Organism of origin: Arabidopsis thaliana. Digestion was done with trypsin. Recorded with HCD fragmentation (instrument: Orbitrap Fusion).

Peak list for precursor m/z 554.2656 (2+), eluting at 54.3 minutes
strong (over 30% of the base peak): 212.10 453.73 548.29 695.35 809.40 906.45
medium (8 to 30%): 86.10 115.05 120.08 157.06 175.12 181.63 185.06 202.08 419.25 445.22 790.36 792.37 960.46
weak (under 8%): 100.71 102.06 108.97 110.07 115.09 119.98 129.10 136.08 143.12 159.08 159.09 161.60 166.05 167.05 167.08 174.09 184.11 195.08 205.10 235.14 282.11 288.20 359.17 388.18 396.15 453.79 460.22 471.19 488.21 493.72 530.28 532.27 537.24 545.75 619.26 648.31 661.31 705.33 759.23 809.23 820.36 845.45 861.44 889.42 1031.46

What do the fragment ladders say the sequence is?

Precursor (2+) at m/z 554.2656: neutral mass 1106.517 Da.

Beginning at water plus a proton (19.018), read the y ions from the C-terminus:
y1 175.12: +156.10 = R
y2 288.20: +113.08 = L/I
y3 419.25: +131.05 = M
y4 548.29: +129.04 = E
y5 695.35: +147.06 = F
y6 809.40: +114.05 = N
y7 906.45: +97.05 = P
Step from the last y ion to MH+: 201.07 = a gap consistent with N + S

Sequence with mass gaps: [gap 201.07]PNFEMLR. L = Leu or Ile.

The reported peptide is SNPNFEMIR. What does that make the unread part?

- SN: calculated 201.075, observed 201.07
The peptide's calculated mass is 1106.518 Da.

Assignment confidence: 0.99
Marked peaks: 86.10 (imm L/I), 102.06 (imm E), 120.08 (imm F), 174.09 (a2), 175.12 (y1), 184.11 (internal NP-CO), 185.06 (b2-NH3), 202.08 (b2), 212.10 (internal NP), 282.11 (b3-NH3), 288.20 (y2), 359.17 (internal PNF), 396.15 (b4-NH3), 419.25 (y3), 445.22 (y7-NH3^2+), 453.73 (y7^2+), 488.21 (internal PNFE), 530.28 (y4-H2O), 545.75 (p-NH3^2+), 548.29 (y4), 619.26 (internal PNFEM), 695.35 (y5), 792.37 (y6-NH3), 809.40 (y6), 889.42 (y7-NH3), 906.45 (y7)